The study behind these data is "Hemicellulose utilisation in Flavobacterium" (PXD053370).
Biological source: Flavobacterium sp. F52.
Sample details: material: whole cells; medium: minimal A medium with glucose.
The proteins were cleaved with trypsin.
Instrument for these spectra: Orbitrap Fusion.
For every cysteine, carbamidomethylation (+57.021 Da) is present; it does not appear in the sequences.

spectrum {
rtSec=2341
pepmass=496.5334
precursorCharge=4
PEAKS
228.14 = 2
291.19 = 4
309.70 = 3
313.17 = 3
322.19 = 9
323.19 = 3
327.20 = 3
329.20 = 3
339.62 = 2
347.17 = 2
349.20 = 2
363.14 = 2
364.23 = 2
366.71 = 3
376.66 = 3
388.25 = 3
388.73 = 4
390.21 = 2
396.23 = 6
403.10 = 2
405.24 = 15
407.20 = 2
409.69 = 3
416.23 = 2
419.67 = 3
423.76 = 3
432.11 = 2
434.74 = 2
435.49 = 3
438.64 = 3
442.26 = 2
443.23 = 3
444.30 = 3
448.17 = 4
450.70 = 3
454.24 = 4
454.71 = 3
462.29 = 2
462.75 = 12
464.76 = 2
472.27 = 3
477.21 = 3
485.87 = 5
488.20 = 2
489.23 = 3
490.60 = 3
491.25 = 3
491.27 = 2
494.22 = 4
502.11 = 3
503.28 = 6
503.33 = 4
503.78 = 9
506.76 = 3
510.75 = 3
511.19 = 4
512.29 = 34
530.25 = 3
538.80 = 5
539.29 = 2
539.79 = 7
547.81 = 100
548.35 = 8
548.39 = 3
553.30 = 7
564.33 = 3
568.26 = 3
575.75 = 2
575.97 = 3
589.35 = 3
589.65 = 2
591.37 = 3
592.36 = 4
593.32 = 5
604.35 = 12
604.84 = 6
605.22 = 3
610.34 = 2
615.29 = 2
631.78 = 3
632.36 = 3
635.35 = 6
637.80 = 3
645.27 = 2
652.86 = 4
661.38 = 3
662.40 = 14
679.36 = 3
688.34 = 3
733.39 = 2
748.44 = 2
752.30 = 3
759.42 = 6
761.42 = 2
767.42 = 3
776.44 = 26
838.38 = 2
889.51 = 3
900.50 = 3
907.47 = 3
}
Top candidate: AIHILNNLAVDLDHLRR
Reliability: 99%
Close rivals: n/a
Modifications: none; Elemental formula: C87H147N29O24; Error: -6.5 ppm
Peak labels: {"y9++": 547.81, "y8++": 512.29, "b7": 776.44, "y6++": 405.24, "b6": 662.40, "y7++": 462.75, "y10++": 604.35, "y8-NH3++": 503.78, "b3": 322.19, "b5": 548.35, "y8-H2O++": 503.28, "b7-NH3": 759.42, "y6-H2O++": 396.23, "y9-H2O++": 538.80, "y4++": 291.19, "b7++": 388.73, "y7-NH3++": 454.24, "y11-NH3++": 652.86, "y5-NH3": 679.36, "b6-NH3++": 323.19, "b9-NH3++": 472.27, "y4-NH3": 564.33, "y11++": 661.38, "y3": 444.30, "b8": 889.51, "y7-NH3": 907.47, "b14-H2O++": 761.42, "a7": 748.44, "int IHI": 364.23, "y9-NH3++": 539.29}